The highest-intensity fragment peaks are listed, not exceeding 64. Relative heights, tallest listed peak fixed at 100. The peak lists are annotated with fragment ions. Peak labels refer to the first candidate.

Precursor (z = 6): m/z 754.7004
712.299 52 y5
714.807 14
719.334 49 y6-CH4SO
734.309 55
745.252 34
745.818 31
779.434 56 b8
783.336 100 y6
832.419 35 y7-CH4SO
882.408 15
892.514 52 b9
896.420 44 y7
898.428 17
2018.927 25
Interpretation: VPLGANVQIVM[+15.9949]GDVTPASDLHHPFHLHGYDFFVIAM[+15.9949]DQFR [50%]; else something unlisted [50%]
Neutral mass: 4522.159 Da

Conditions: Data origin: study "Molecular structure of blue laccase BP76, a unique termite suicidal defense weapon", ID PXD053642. The sample derives from Neocapritermes taracua. Purified BP76 reduced with TCEP, alkylated with chloroacetamide, digested with LysC then trypsin; nanoLC on C18 (5–35% ACN, 35 min) coupled to timsTOF SCP, positive-mode DDA PASEF. Protein cleavage by trypsin. Run on timsTOF SCP.